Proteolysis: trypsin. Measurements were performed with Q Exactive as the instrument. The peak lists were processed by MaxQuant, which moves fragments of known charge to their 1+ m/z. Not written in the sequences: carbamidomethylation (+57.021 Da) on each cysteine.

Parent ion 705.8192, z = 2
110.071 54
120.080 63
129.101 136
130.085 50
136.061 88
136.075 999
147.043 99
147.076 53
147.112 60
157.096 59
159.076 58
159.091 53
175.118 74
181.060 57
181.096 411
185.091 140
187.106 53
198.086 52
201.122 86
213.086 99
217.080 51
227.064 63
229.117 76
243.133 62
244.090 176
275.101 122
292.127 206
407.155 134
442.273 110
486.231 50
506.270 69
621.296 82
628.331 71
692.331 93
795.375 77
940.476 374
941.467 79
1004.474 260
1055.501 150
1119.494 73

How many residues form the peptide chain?
12 residues in total.

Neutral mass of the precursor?
In daltons, 1409.624, from (m/z − 1.00728) × 2.

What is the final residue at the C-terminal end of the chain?
Arginine, R.

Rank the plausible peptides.
YQDPSQADAIM(ox)R
Confidence in the match: confident

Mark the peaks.
175.12 [y1+], 506.27 [y4+], 621.30 [y5+], 692.33 [y6+], 1004.47 [y9+], 1119.49 [y10+], 292.13 [b2+], 407.16 [b3+], 442.27 [y4-CH4SO+], 628.33 [y6-CH4SO+], 940.48 [y9-CH4SO+], 1055.50 [y10-CH4SO+], 275.10 [b2-NH3+], 157.10 [internal-PS-CO], 185.09 [internal-PS], 213.09 [internal-DP], 244.09 [internal-QD], 136.08 [imm(Y)]

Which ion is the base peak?
m/z 136.075 = imm(Y); the immonium ion of tyrosine.